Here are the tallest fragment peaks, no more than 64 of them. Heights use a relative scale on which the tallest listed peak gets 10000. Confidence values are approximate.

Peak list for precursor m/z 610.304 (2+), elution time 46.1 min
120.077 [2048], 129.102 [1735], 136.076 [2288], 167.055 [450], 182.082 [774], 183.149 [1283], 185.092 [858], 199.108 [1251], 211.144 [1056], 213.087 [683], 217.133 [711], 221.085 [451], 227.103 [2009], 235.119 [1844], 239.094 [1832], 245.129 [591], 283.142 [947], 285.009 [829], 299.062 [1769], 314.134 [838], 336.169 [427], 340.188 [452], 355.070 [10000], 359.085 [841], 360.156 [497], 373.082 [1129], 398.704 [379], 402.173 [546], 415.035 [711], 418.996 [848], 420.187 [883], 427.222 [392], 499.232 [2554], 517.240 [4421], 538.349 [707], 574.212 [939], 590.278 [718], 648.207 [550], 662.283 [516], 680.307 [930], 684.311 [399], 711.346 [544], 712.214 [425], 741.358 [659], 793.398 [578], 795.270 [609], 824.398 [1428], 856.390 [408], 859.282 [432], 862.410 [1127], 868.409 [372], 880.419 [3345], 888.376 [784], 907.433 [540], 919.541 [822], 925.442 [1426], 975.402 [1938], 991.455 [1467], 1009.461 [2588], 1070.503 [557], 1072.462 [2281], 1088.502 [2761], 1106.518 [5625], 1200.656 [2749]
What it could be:
1) LPESLYPHTY [99%]
Calculated monoisotopic mass: 1218.5921 Da
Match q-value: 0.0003
Protein: DNA topoisomerase 2-binding protein 1 (TOPBP1, Q92547)
Protein's organism: Homo sapiens
Measured neutral mass: 1218.593 Da
Order not fixed by the main ion series: H8-T9
Ions assigned:
immonium Y	136.076
y1	182.082
a2	183.149
b2	211.144
internal PES	314.134
internal PHT	336.169
b3	340.188
y3-H2O	402.173
y3	420.187
b4	427.222
y4-H2O	499.232
y4	517.240
y5-H2O	662.283
y5	680.307
y6	793.398
y7-H2O	862.410
y7	880.419
y8-H2O	991.455
y8	1009.461
y9-H2O	1088.502
y9	1106.518

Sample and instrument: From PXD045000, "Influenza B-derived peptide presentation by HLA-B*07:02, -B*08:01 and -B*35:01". Origin (species): Homo sapiens. Enzyme field: none; sample not digested. Run on Q Exactive.